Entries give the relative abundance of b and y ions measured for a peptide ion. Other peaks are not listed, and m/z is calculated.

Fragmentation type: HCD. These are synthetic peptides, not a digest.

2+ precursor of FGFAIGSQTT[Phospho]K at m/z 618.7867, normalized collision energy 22
```text
1. 147.113(7) <y1>
2. 205.097(8) <b2>
3. 328.127(1) <y2>
4. 352.166(24) <b3>
5. 407.689(1) <y7^2>
6. 423.203(36) <b4>
7. 429.174(2) <y3>
8. 516.742(19) <y9^2>
9. 536.287(31) <b5>
10. 545.252(3) <y10^2>
11. 557.233(2) <y4>
12. 593.308(4) <b6>
13. 644.265(13) <y5>
14. 701.287(100) <y6>
15. 814.371(45) <y7>
16. 885.408(34) <y8>
17. 1032.476(9) <y9>
18. 1089.498(11) <y10>
```

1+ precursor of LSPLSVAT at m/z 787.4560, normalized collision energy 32
```text
1. 191.103(12) <y2>
2. 201.123(10) <b2>
3. 298.176(100) <b3>
4. 377.203(3) <y4>
5. 411.260(19) <b4>
6. 498.292(15) <b5>
7. 587.340(53) <y6>
8. 597.361(16) <b6>
9. 668.398(6) <b7>
10. 674.372(8) <y7>
```

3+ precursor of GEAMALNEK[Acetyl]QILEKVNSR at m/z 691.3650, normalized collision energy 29
```text
1. 175.119(5) <y1>
2. 187.071(32) <b2>
3. 258.108(43) <b3>
4. 376.194(9) <y3>
5. 389.149(4) <b4>
6. 460.186(3) <b5>
7. 628.870(13) <y10^2>
8. 693.391(19) <y11^2>
9. 732.400(14) <y6>
10. 750.412(68) <y12^2>
11. 806.954(73) <y13^2>
12. 842.473(100) <y14^2>
13. 845.484(14) <y7>
14. 907.993(33) <y15^2>
15. 943.512(45) <y16^2>
16. 958.568(5) <y8>
17. 1086.627(11) <y9>
```

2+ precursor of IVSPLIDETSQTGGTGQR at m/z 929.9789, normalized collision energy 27
```text
1. 175.119(3) <y1>
2. 213.160(11) <b2>
3. 300.192(8) <b3>
4. 303.178(1) <y2>
5. 360.199(5) <y3>
6. 397.245(3) <b4>
7. 461.247(3) <y4>
8. 510.329(9) <b5>
9. 518.268(5) <y5>
10. 575.290(13) <y6>
11. 623.413(9) <b6>
12. 675.318(2) <y13^2>
13. 676.337(15) <y7>
14. 731.860(1) <y14^2>
15. 780.387(100) <y15^2>
16. 804.396(8) <y8>
17. 823.903(53) <y16^2>
18. 867.482(2) <b8>
19. 873.437(2) <y17^2>
20. 891.428(16) <y9>
21. 968.530(1) <b9>
22. 992.476(17) <y10>
23. 1121.518(14) <y11>
24. 1236.545(51) <y12>
25. 1349.629(19) <y13>
26. 1462.713(4) <y14>
27. 1559.766(11) <y15>
28. 1646.798(9) <y16>
```

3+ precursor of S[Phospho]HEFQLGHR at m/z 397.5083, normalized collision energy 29
```text
1. 156.593(9) <y2^2>
2. 175.119(24) <y1>
3. 185.103(10) <y3^2>
4. 241.645(5) <y4^2>
5. 305.065(4) <b2>
6. 312.178(18) <y2>
7. 369.199(100) <y3>
8. 434.107(9) <b3>
9. 482.283(37) <y4>
10. 581.176(9) <b4>
11. 610.342(2) <y5>
12. 709.234(4) <b5>
```

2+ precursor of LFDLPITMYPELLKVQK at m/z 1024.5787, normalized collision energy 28
```text
1. 147.113(2) <y1>
2. 261.160(9) <b2>
3. 275.171(5) <y2>
4. 374.240(7) <y3>
5. 376.187(100) <b3>
6. 489.271(12) <b4>
7. 502.335(8) <y4>
8. 586.324(10) <b5>
9. 615.419(4) <y5>
10. 675.378(5) <y11^2>
11. 699.408(5) <b6>
12. 728.503(3) <y6>
13. 780.447(83) <y13^2>
14. 800.455(4) <b7>
15. 836.989(18) <y14^2>
16. 894.502(10) <y15^2>
17. 931.496(6) <b8>
18. 954.598(48) <y8>
19. 968.037(3) <y16^2>
20. 1094.559(5) <b9>
21. 1117.662(29) <y9>
22. 1248.702(15) <y10>
23. 1349.750(26) <y11>
24. 1462.834(8) <y12>
25. 1559.887(55) <y13>
```

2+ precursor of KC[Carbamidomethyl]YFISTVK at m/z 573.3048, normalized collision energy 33
```text
1. 147.113(100) <y1>
2. 246.181(40) <y2>
3. 289.133(25) <b2>
4. 347.229(18) <y3>
5. 356.678(5) <b5^2>
6. 434.261(45) <y4>
7. 452.196(4) <b3>
8. 500.252(4) <b8^2>
9. 509.257(9) <y8^2>
10. 547.345(22) <y5>
11. 599.265(24) <b4>
12. 694.413(29) <y6>
13. 712.349(20) <b5>
14. 799.381(9) <b6>
15. 857.477(62) <y7>
16. 900.428(24) <b7>
17. 999.497(11) <b8>
18. 1017.507(67) <y8>
```